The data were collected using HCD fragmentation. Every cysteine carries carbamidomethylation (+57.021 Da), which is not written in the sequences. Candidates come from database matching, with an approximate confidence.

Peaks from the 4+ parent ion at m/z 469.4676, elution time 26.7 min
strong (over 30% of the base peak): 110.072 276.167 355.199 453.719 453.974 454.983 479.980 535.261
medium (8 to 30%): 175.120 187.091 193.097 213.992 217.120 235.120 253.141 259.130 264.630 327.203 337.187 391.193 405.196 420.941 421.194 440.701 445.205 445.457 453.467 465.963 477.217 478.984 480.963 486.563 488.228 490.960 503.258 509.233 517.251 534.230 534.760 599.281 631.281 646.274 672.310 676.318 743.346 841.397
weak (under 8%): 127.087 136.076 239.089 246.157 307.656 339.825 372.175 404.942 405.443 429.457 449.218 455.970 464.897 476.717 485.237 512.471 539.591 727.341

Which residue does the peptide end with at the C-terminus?
R, that is, arginine.

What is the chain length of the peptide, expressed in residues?
The peptide has 17 residues.

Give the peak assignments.
175.120,y1
276.167,y2
391.193,y3
264.630,y4^2+
672.310,y6
743.346,y7
372.175,y7^2+
440.701,y8^2+
509.233,y9^2+
339.825,y9^3+
631.281,y11^2+
421.194,y11^3+
420.941,y15^4+
445.205,y16^4+
517.251,b5
259.130,b5^2+
307.656,b6^2+
599.281,y11-CH4SO^2+
453.467,prec-CH4SO^4+
110.072,immonium H
445.457,y16^4+ 13C
453.719,prec-CH4SO^4+ 13C
453.974,prec-CH4SO^4+ 13C2

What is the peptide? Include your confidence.
1. PPHQGPPM[Oxidation]HHASGHDTR | 99%